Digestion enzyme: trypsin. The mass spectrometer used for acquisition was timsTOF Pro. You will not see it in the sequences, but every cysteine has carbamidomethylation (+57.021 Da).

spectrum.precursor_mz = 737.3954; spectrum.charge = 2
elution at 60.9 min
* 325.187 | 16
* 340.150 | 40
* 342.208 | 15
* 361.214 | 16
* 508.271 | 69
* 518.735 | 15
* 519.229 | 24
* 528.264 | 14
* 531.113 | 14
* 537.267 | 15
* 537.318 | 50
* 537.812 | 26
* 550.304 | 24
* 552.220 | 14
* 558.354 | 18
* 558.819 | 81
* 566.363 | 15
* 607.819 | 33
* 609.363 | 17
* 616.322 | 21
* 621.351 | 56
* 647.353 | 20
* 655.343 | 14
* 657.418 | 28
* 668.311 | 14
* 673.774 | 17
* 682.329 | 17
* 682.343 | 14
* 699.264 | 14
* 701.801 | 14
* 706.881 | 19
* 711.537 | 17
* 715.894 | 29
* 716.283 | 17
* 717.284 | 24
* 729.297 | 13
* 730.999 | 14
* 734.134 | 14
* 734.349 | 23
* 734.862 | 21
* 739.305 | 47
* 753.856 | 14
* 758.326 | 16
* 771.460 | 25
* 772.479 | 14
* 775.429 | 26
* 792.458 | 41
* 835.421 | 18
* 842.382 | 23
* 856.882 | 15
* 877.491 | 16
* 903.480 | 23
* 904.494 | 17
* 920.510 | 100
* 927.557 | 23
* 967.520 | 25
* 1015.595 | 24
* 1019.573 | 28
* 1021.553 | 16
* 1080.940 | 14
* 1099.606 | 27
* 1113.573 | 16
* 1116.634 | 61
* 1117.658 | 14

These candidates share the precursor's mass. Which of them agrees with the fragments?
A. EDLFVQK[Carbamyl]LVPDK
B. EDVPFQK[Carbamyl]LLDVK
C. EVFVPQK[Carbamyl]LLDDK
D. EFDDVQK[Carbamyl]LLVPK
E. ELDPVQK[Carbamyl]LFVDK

Choose E, ELDPVQK[Carbamyl]LFVDK. The number of matched b and y ions is 2 for A, 2 for B, 0 for C, 0 for D and 10 for E.

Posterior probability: 0.90
Fragment matches:
325.187  internal-PVQ
340.150  b3-H2O
361.214  y3
508.271  y4
550.304  y9-NH3^2
558.819  y9^2
607.819  y10-NH3^2
609.363  internal-PVQK[Carbamyl]L
616.322  y10^2
621.351  y5
655.343  b11-H2O^2
682.343  b6
775.429  y6-NH3
792.458  y6
835.421  b7-H2O
903.480  y7-NH3
920.510  y7
1019.573  y8
1099.606  y9-NH3
1113.573  b9
1116.634  y9